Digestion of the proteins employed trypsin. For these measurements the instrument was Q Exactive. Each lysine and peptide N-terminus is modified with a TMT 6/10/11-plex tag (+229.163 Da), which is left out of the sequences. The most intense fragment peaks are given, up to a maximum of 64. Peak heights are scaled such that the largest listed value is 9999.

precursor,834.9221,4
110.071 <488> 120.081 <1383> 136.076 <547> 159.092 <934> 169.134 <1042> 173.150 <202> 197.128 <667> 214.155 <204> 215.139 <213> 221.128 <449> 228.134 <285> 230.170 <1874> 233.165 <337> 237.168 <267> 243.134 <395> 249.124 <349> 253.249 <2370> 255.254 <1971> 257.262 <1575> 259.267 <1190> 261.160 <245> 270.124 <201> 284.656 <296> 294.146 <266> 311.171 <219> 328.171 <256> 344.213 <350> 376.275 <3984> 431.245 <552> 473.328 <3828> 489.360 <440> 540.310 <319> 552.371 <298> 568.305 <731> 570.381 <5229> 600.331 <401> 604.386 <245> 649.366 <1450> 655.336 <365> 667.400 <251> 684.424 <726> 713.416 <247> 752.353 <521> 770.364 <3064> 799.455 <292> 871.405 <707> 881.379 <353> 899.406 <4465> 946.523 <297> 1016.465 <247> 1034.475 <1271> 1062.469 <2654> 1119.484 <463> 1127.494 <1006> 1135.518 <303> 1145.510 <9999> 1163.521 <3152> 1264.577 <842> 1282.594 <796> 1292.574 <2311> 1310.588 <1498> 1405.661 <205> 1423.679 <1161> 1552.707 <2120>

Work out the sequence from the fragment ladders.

Precursor (4+) at m/z 834.9221: neutral mass 3335.659 Da.

In the y series, reading runs from the C-terminus and begins at water plus a proton (19.018):
y1 376.275: +357.257 = K(+229.16)
y2 473.328: +97.053 = P
y3 570.381: +97.053 = P
y4 684.424: +114.043 = N
y5 799.455: +115.031 = D
y6 946.523: +147.068 = F
Last y ion to whole peptide (MH+): 2390.14 = unidentified residues

In the b series, reading runs from the N-terminus and begins at a proton (1.007):
b2 431.245: +430.238 = a gap that could be N + S, after taking off the terminal +229.16
b3 568.305: +137.060 = H
b4 655.336: +87.031 = S
b5 770.364: +115.028 = D
b6 899.406: +129.042 = E
b7 1062.469: +163.063 = Y
b8 1163.521: +101.052 = T
b9 1310.588: +147.067 = F
b10 1423.679: +113.091 = L/I
b11 1552.707: +129.028 = E

Across the two ladders, b 1552.707 to the complement of y 946.523: 838.44 = unidentified residues

That gives <gap 430.238>HSDEYTFLE<gap 838.44>FDNPPK; these steps do not settle the rest. L stands for leucine or isoleucine, which have the same mass.

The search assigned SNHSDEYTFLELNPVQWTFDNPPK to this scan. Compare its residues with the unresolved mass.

430.238 = [+229.1629]-SN (calculated 430.238)
838.44 = LNPVQWT (calculated 838.434)
Whole peptide: calculated 3335.650 Da, measured 3335.659.

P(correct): 0.99
Labelled peaks: 110.07 immonium H | 120.08 immonium F | 136.08 immonium Y | 159.09 immonium W | 169.13 PV-CO internal | 197.13 PV internal | 215.14 LE-CO internal | 221.13 TF-CO internal | 228.13 LN internal | 230.17 whole tag | 233.17 FL-CO internal | 237.17 y2 2+ | 243.13 LE internal | 249.12 TF internal | 261.16 FL internal | 284.66 b3 2+ | 311.17 NPV internal | 328.17 b4 2+ | 376.28 y1 | 431.25 b2 | 473.33 y2 | 540.31 a3 | 552.37 y3-H2O | 568.31 b3 | 570.38 y3 | 655.34 b4 | 667.40 y4-NH3 | 684.42 y4 | 752.35 b5-H2O | 770.36 b5 | 799.46 y5 | 871.41 a6 | 899.41 b6 | 946.52 y6 | 1034.48 a7 | 1062.47 b7 | 1135.52 a8 | 1145.51 b8-H2O | 1163.52 b8 | 1282.59 a9 | 1292.57 b9-H2O | 1310.59 b9 | 1405.66 b10-H2O | 1423.68 b10 | 1552.71 b11